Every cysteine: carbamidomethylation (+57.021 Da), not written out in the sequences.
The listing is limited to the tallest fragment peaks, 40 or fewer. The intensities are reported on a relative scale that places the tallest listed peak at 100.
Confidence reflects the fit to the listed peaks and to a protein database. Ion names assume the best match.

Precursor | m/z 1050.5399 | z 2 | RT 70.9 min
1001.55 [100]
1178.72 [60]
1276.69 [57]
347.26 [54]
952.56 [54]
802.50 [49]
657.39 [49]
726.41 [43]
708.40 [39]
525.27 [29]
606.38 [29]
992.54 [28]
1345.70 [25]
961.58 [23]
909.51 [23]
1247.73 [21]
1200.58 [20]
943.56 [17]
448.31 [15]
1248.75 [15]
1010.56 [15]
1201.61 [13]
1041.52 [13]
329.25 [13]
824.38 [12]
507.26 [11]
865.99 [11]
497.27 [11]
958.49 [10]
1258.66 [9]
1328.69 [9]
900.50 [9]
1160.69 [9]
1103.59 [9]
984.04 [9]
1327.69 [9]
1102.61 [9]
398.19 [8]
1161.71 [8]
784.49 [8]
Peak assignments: 1001.55 parent-H3PO4++, 1178.72 y12-H3PO4, 1276.69 y12, 347.26 y3, 802.50 y8, 657.39 b7, 726.41 b8-H3PO4, 525.27 b6, 606.38 y6, 1345.70 y13-H3PO4, 909.51 y18-H3PO4++, 1200.58 b12-H3PO4, 448.31 y4, 1041.52 parent-H2O++, 329.25 y3-H2O, 824.38 b8, 507.26 b6-H2O, 865.99 y17-H3PO4++, 497.27 a6, 958.49 y18++, 1258.66 y12-H2O, 784.49 y8-H2O
Proposed peptide: SPSGPVK[Label:2H(4)]S[Phospho]PPLS[Phospho]PVGTTPVK[Label:2H(4)] (good)
Mods: a SILAC label on K7, phosphorylation on S8, phosphorylation on S12 and a SILAC label on K20
Calculated mass: 2099.0557 Da
Error: +4.6 ppm
Explained intensity: 68%
Cleavages seen: 8 of 19
Species: Homo sapiens
Measured neutral mass: 2099.065 Da
Residues whose order the peaks leave open: S1-P2, S3-V6, P9-S12, P13-V14, G15-T16, P18-K20

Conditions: The sample was sourced from Homo sapiens. Experimental condition: strain: Jurkat (CD22BBz CAR clone) co-incubated with NALM6; material: cells; time: 15 min co-incubation; extract: phosphopeptides (TiO2 and Fe-NTA enrichment); fraction: high pH fraction 11. Proteolytic enzyme: trypsin. Spectra were acquired by HCD fragmentation; the instrument was Q Exactive HF-X.